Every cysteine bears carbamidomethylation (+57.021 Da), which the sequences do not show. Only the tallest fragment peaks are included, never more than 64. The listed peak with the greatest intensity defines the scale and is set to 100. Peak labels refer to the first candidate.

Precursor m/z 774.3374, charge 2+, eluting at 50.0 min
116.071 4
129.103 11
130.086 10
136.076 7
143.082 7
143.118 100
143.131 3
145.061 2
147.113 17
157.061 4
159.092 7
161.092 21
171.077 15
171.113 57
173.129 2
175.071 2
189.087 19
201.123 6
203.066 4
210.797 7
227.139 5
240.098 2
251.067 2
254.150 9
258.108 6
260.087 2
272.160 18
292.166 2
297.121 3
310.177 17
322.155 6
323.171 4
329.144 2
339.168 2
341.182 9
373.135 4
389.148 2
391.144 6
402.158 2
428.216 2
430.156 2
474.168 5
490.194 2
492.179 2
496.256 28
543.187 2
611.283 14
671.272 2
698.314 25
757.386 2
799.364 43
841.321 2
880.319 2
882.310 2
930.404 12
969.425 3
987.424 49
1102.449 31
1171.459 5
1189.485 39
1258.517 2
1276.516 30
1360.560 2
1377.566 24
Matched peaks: 129.103 -> y1-18, 130.086 -> y1-17, 136.076 -> immonium Y, 143.118 -> a2, 147.113 -> y1, 157.061 -> int. SS-18, 159.092 -> immonium W, 161.092 -> int. TS-28, 171.077 -> int. TS-18, 171.113 -> b2, 173.129 -> int. VT-28, 175.071 -> int. SS, 189.087 -> int. TS, 201.123 -> int. VT, 203.066 -> int. SD, 254.150 -> b3-18, 260.087 -> int. SDG, 272.160 -> b3, 292.166 -> y2-18, 310.177 -> y2, 341.182 -> b4-18, 389.148 -> int. SDW, 391.144 -> int. TSSD, 428.216 -> b5-18, 490.194 -> int. TSDW, 496.256 -> y3, 611.283 -> y4, 698.314 -> y5, 799.364 -> y6, 930.404 -> y7, 987.424 -> y8, 1102.449 -> y9, 1189.485 -> y10, 1258.517 -> y11-18, 1276.516 -> y11, 1377.566 -> y12
Proposed peptide: AVTSSDGMTSDWYK
Estimated confidence: confident
Not ruled out: none found
Modified residues: none
Formula: C66H98N16O25S
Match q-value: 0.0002
Organism: Clostridioides difficile

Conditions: The sample was obtained from Clostridioides difficile 630. Conditions of this sample: strain: 630; material: spores; extract: total spore proteins, urea 8 M. Digestion of the proteins employed trypsin. Acquired on Q Exactive HF with HCD.